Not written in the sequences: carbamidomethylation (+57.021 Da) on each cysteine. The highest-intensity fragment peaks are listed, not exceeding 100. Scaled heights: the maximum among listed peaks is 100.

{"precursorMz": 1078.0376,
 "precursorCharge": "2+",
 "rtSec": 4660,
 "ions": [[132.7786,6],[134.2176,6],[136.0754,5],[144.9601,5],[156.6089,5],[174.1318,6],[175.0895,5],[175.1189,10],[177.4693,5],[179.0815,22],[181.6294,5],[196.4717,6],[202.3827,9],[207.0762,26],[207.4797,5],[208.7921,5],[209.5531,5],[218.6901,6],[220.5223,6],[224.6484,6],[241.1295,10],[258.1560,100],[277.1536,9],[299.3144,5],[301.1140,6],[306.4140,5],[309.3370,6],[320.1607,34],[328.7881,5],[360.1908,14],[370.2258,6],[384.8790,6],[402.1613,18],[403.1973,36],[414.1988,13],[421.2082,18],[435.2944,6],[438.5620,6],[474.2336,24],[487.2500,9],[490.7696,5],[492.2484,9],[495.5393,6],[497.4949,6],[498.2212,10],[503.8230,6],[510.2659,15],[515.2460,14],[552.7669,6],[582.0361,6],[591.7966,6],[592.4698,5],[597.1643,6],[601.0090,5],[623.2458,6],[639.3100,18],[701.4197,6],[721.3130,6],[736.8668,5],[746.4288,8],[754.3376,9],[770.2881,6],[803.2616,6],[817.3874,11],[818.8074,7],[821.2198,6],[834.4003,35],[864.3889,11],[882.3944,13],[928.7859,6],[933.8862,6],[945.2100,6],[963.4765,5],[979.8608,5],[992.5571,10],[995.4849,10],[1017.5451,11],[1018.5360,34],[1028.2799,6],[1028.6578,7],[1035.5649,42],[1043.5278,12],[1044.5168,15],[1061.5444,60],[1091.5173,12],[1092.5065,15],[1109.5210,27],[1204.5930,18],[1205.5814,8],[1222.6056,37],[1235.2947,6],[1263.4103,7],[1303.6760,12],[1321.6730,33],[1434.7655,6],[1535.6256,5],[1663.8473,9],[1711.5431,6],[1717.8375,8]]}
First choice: (+43.01)-YLTADNLVLNLQDESFTR, secure, 99%
Modified residues: carbamylation on the N-terminus
Calculated monoisotopic mass: 2154.0593 Da
Error: +0.6 ppm
Intensity explained: 50%
Taxon: Homo sapiens
Precursor neutral mass: 2154.061 Da
Fragment ions: Imm-Y 136.08, y1 175.12, a1 179.08, b1 207.08, y2-H2O 258.16, internal ADN 301.11, b2 320.16, internal TADN 402.16, b3-H2O 403.20, internal ADNL 414.20, b3 421.21, b4-H2O 474.23, b4 492.25, y4 510.27, y5 639.31, b6 721.31, y6 754.34, b7 834.40, y7-H2O 864.39, y7 882.39, y8 995.48, y9-H2O 1091.52, y9 1109.52, y10-H2O 1204.59, y10-NH3 1205.58, y10 1222.61, y11-H2O 1303.68, y11 1321.67, y12 1434.77, y15-NH3 1717.84

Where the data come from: Organism: Homo sapiens. Sample conditions: clinical group: histologically normal; time: adult; material: CD4+ T cells; extract: basic reversed-phase peptide fractionation; method: basic reversed-phase fractionation, LTQ Orbitrap Elite; fraction: 20. Frag. method: HCD.